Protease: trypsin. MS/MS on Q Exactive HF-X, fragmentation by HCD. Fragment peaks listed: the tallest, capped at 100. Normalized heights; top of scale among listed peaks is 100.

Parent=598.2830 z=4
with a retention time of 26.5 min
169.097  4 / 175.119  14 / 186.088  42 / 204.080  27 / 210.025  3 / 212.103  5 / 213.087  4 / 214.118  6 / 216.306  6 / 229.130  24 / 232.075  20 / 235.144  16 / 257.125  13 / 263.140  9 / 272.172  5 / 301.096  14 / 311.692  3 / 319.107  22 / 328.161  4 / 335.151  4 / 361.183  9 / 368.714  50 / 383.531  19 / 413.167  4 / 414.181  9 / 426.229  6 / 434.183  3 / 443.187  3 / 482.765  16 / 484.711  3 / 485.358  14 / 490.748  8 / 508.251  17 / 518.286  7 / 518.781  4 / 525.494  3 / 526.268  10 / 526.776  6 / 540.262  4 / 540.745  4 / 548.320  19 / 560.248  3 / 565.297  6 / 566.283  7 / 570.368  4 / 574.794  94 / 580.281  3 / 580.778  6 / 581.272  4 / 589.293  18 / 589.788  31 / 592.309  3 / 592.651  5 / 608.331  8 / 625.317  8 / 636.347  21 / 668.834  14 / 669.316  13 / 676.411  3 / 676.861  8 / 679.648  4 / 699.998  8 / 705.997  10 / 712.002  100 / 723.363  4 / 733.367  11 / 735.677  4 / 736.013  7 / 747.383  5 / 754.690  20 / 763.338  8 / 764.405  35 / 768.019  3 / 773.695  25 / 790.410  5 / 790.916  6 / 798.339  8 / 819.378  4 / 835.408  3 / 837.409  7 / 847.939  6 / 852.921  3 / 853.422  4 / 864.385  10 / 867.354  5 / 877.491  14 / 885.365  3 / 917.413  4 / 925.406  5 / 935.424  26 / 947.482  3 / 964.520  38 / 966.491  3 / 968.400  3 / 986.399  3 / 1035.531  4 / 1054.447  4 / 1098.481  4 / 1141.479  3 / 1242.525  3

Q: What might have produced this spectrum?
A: {"AGGAPGRGEGDESTPAEDGGPPRPR": "firm"}

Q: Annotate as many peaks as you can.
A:
* 175.12 = y1
* 272.17 = y2
* 311.69 = y5^2
* 368.71 = y7^2
* 426.23 = y8^2
* 490.75 = y9^2
* 526.27 = y10^2
* 574.79 = y11^2
* 383.53 = y11^3
* 625.32 = y12^2
* 668.83 = y13^2
* 819.38 = y16^2
* 679.65 = y20^3
* 712.00 = y21^3
* 735.68 = y22^3
* 754.69 = y23^3
* 773.70 = y24^3
* 186.09 = b3
* 257.13 = b4
* 925.41 = b11
* 1054.45 = b12
* 1141.48 = b13
* 1242.53 = b14
* 566.28 = y11-NH3^2
* 229.13 = a4
* 169.10 = internal AP
* 212.10 = internal GGP
* 413.17 = internal PAED
* 736.01 = y22^3 iso1
Probable second peptide in the scan: C(+57.02)ASIQKFGER (2+, m/z 598.30): b2 232.08, b3 319.11, y3 361.18, y4 508.25, b5 560.25, y5 636.35, y6 764.41, b7 835.41, y7 877.49, y8 964.52